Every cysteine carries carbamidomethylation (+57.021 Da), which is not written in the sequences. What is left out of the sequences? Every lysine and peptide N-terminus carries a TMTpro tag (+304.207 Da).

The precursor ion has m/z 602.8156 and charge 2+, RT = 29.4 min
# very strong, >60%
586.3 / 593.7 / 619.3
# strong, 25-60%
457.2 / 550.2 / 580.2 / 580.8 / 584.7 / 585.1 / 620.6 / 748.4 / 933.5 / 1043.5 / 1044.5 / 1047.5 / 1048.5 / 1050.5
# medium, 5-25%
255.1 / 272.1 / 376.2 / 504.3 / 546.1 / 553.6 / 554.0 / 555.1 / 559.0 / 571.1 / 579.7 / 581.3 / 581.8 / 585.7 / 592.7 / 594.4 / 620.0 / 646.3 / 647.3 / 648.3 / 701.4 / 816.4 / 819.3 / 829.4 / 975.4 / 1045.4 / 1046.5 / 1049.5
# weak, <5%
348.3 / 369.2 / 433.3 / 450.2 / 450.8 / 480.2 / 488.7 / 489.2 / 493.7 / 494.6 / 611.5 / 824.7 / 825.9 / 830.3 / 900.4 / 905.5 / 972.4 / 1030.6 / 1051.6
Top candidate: AGADEANPR
Probability correct: 0.99
Calculated monoisotopic mass: 1203.6169 Da
Precursor error: -0.2 ppm
Neutral mass: 1203.617 Da
Identified fragments:
586.3,y5
619.3,b4
593.7,precursor-H2O++
457.2,y4
933.5,b7
748.4,b5
829.4,y8
376.2,b1
272.1,y2
255.1,y2-NH3
819.3,b6
504.3,b3
701.4,y6
369.2,y3-NH3
433.3,b2
348.3,a1
830.3,y8 iso1
905.5,a7
1030.6,b8

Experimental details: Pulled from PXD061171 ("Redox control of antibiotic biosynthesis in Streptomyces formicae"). Sample organism: Streptomyces formicae. Sample conditions: material: whole-cell biomass; medium: SFM agar; time: 5 days growth. Digestion protease: trypsin. Fragmentation was carried out by CID, with Orbitrap Eclipse as the instrument. MS2 resolution: low (0.5 m/z tolerance).